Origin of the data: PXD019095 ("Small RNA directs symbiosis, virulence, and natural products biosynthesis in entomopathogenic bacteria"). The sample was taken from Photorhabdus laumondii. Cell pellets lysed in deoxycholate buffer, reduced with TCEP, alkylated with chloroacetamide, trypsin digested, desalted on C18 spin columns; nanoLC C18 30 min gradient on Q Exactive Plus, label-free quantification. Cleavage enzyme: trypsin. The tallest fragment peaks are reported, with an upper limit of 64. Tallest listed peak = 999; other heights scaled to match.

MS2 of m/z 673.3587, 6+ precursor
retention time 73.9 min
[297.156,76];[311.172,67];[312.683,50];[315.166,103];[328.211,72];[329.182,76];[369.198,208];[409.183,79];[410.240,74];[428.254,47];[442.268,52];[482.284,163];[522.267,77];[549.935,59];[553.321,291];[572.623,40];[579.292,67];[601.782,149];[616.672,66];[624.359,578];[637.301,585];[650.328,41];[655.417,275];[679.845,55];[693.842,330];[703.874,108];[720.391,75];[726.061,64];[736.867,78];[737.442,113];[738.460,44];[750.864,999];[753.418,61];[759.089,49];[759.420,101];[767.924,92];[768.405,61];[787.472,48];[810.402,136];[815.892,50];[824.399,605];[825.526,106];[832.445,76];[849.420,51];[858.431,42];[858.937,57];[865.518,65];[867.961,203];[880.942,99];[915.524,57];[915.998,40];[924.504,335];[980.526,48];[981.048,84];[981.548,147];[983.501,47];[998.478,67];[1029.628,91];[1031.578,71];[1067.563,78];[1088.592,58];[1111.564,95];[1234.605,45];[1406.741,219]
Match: HEAALGAGAAHSEALNFIVNTILAEKPELSDQIAAIGHR
Conf.: 99%
Molecular formula: C177H284N52O56; Intensity explained: 80%; Taxon: Photorhabdus laumondii; Order not shown by the fragments: H1-A4, G8-A10, H11-E13, P27-L29, D31-Q32, G37-R39
Ion assignments:
369.198 y3+ +GHR
482.284 y4+ +I
553.321 y5+ +A
624.359 y6+ +A
312.683 y6++
737.442 y7+ +I
980.526 y9+ +DQ
1067.563 y10+ +S
1406.741 y13+ +PEL
703.874 y13++
767.924 y14++ +K
832.445 y15++ +E
867.961 y16++ +A
924.504 y17++ +L
616.672 y17+++
981.048 y18++ +I
1031.578 y19++ +T
1088.592 y20++ +N
726.061 y20+++
759.089 y21+++ +V
409.183 b4+
522.267 b5+ +L
579.292 b6+ +G
650.328 b7+ +A
849.420 b10+ +GAA
601.782 b13++ +HSE
637.301 b14++ +A
693.842 b15++ +L
750.864 b16++ +N
824.399 b17++ +F
549.935 b17+++
880.942 b18++ +I
915.998 y17-NH3++
815.892 b17-NH3++
297.156 internal VNT-H2O
311.172 internal NTI-H2O
315.166 internal VNT
329.182 internal NTI
428.254 internal IVNT
442.268 internal NTIL
759.420 y21+++ iso1
981.548 y18++ iso1